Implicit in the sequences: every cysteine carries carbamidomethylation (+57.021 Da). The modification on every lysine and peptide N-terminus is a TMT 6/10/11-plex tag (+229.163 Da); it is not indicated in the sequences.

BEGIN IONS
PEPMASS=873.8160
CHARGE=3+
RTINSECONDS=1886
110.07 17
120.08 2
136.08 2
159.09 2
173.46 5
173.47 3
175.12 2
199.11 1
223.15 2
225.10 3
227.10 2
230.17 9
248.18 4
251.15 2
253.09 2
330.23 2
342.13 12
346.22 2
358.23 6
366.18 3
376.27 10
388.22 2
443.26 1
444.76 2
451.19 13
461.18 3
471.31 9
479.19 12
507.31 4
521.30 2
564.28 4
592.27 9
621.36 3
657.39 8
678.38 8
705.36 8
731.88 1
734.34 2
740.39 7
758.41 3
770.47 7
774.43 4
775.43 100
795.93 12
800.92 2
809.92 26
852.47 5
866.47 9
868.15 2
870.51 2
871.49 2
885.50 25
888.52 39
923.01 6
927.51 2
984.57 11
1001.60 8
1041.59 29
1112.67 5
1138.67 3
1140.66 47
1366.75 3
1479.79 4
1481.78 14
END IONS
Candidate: QLWLDVGVPEDHILPGNMK
Confidence in the match: firm, 99%
Modifications: only the fixed ones; Formula: C114[13C]8H193N27[15N]2O32S; Calculated monoisotopic mass: 2618.4296 Da; Mass error: -1.3 ppm; Matched intensity: 88%; Bond coverage: 17 of 18; Measured neutral mass: 2618.426 Da; Residues the ladder does not order: P9-E10
Peak annotations: [(775.43, "y5"), (1140.66, "b8"), (888.52, "y6"), (1041.59, "b7"), (809.92, "b12^2+"), (885.50, "b5"), (110.07, "immonium H"), (1481.78, "b11"), (479.19, "internal PEDH"), (342.13, "internal PED"), (984.57, "b6"), (376.27, "y1"), (592.27, "internal PEDHI"), (471.31, "b2"), (866.47, "b13^2+"), (230.17, "tag ion"), (678.38, "y4"), (1001.60, "y7"), (705.36, "internal PEDHIL"), (657.39, "b3"), (740.39, "y11^2+"), (770.47, "b4"), (358.23, "b1"), (923.01, "b14^2+"), (1112.67, "a8"), (507.31, "y2"), (1479.79, "y11"), (225.10, "internal DH-CO"), (1138.67, "y8"), (621.36, "y3"), (758.41, "y5-NH3"), (1366.75, "b10"), (366.18, "internal DHI"), (388.22, "y5^2+"), (444.76, "y6^2+"), (868.15, "precursor-NH3^3+"), (251.15, "internal HI"), (227.10, "internal PE"), (253.09, "internal DH"), (223.15, "internal HI-CO"), (330.23, "a1"), (159.09, "immonium W"), (871.49, "y6-NH3"), (800.92, "b12-H2O^2+"), (731.88, "y11-NH3^2+"), (199.11, "internal PE-CO")]

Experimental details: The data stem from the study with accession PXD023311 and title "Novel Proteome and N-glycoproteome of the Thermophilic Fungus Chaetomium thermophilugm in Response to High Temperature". Species of origin: Thermochaetoides thermophila. Sample details: strain: CGMCC 3.17990; material: mycelium; medium: CCM medium; time: 3 days growth; temperature: 30, 50 and 55 °C mixed in one TMT set; fraction: 6. The peptides come from proteins digested with trypsin. Mass spectrometer Q Exactive Plus, fragmentation HCD.